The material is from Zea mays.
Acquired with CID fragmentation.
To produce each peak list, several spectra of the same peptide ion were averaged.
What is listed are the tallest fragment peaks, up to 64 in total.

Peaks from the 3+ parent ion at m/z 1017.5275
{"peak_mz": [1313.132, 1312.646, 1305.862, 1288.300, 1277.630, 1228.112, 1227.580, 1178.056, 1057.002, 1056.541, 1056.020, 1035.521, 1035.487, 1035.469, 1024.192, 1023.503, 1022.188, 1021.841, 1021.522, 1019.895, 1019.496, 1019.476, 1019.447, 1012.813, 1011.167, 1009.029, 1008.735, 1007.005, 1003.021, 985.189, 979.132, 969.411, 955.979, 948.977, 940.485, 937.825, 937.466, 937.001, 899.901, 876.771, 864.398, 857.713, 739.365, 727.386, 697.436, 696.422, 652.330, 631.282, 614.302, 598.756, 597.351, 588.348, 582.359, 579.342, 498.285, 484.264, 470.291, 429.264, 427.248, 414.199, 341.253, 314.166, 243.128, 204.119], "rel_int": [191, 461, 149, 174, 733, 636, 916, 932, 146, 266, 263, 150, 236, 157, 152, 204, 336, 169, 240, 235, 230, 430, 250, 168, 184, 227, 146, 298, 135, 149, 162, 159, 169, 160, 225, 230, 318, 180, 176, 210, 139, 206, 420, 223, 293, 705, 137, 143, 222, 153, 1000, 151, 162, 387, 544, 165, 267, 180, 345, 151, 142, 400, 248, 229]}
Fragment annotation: 243.128 = b2, 314.166 = b3, 427.248 = b4, 470.291 = a5, 498.285 = b5, 579.342 = b6-H2O, 597.351 = b6, 614.302 = y10++, 652.330 = y5, 696.422 = b7, 697.436 = b7 isotope, 727.386 = y12++, 940.485 = b9, 948.977 = y16++, 1056.020 = y18++, 1178.056 = y20++, 1227.580 = y10, 1312.646 = y23++, 1313.132 = y23++ isotope
Proposed peptides:
* EIALAVVDEVDNDTLLLHHLTSDNIYK (90%)
Modifications: none | Elemental formula: C135H216N34O46 | Bonds covered: 11 of 26 | Order taken from the database: E1-I2, D8-E9, V10-D11, N12-L15, H18-S22, D23-K27